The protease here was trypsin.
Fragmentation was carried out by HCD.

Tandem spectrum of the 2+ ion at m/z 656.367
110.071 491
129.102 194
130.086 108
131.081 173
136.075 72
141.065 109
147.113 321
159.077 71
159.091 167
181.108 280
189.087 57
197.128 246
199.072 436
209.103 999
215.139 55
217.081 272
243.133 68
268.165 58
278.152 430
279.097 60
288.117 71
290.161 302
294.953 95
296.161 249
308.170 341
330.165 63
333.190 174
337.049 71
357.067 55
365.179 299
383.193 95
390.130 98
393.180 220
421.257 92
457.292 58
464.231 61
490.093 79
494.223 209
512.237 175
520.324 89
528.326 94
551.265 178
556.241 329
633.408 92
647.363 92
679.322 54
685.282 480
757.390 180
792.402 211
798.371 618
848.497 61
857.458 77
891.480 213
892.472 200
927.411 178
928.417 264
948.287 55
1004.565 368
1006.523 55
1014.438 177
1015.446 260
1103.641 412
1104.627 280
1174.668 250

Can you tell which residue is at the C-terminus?
K = lysine.

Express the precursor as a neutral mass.
1310.719 Da, found by subtracting 1.00728 from the m/z and multiplying the difference by 2.

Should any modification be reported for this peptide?
No, none to report.

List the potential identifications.
HAVLVLQSMWK
Conf.: high, 99%

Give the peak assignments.
110.071: imm(H), 129.102: y1-H2O, 130.086: y1-NH3, 147.113: y1, 159.091: imm(W), 181.108: a2, 209.103: b2, 290.161: b3-H2O, 308.170: b3, 333.190: y2, 421.257: b4, 464.231: y3, 520.324: b5, 551.265: y4, 633.408: b6, 647.363: prec-H2O++, 679.322: y5, 792.402: y6, 848.497: b8, 891.480: y7, 1004.565: y8, 1103.641: y9, 1174.668: y10

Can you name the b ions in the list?
b2, b3, b4, b5, b6 and b8.

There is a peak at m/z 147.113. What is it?
m/z 147.113 is identified as y1, representing the last residue (K), charge 1+.

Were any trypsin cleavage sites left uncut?
No missed sites.